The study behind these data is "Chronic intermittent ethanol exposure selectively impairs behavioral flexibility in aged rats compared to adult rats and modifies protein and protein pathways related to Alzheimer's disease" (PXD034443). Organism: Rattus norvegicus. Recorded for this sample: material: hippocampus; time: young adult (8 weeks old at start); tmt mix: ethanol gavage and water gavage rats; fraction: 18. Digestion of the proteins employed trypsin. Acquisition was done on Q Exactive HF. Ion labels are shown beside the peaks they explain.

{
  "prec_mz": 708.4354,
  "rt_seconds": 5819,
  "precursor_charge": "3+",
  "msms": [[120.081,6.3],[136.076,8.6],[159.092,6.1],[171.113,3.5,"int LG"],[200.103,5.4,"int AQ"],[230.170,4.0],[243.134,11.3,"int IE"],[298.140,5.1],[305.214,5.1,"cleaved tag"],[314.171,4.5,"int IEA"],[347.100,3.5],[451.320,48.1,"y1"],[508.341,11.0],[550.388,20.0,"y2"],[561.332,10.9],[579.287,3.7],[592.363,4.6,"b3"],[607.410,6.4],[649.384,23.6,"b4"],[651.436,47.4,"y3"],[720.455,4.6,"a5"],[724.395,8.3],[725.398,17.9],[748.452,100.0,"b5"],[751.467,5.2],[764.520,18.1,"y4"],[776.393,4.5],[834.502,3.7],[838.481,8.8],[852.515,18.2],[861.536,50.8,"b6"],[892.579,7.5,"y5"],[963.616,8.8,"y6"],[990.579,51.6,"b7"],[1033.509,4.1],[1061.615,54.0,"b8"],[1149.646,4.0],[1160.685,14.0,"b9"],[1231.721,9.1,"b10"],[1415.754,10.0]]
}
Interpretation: [+304.2071]-SSLGVIEAVAQITVK[+304.2071]
Confidence: 0.99
Close rivals: none in contention
PTMs: a TMTpro tag on the N-terminus and a TMTpro tag on K15
Formula: C83[13C]14H169N19[15N]4O28
Precursor mass error: -0.7 ppm
Share of listed intensity explained: 77%
Backbone bonds with an ion: 12 of 14
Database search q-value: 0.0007
Neutral mass: 2122.284 Da
Cleavage: one end was not made by the enzyme